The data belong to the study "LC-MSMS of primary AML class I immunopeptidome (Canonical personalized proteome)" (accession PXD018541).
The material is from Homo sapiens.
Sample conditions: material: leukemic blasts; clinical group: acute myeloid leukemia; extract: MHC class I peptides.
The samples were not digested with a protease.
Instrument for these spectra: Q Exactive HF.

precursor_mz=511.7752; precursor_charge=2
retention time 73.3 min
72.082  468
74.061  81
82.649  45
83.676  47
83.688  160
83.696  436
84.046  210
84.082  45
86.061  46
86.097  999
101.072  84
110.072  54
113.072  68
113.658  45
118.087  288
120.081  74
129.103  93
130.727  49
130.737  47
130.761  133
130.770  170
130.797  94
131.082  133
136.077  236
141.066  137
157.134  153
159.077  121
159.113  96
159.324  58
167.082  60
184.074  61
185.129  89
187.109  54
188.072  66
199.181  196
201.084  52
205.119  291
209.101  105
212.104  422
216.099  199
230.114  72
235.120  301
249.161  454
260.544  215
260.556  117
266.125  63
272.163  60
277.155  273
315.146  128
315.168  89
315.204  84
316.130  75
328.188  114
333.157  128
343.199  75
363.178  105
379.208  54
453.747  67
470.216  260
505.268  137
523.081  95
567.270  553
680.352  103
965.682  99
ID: GTALLPHQW (99%)
Theoretical neutral mass: 1021.5345 Da | Precursor error: +1.3 ppm | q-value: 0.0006 | Protein's organism: Homo sapiens
Matched peaks: immonium L/I = 86.097; y_4 = 567.270; b_3-18 = 212.104; y_3 = 470.216; immonium Q-17 = 84.046; b_2-18 = 141.066; a_2 = 131.082; y_2-18 = 315.146; y_2 = 333.157; b_2 = 159.077; internal PHQ = 363.178; y_5 = 680.352; a_4 = 315.204; immonium Q = 101.072; immonium T = 74.061; b_4 = 343.199; y_2-17 = 316.130; b_3 = 230.114; immonium H = 110.072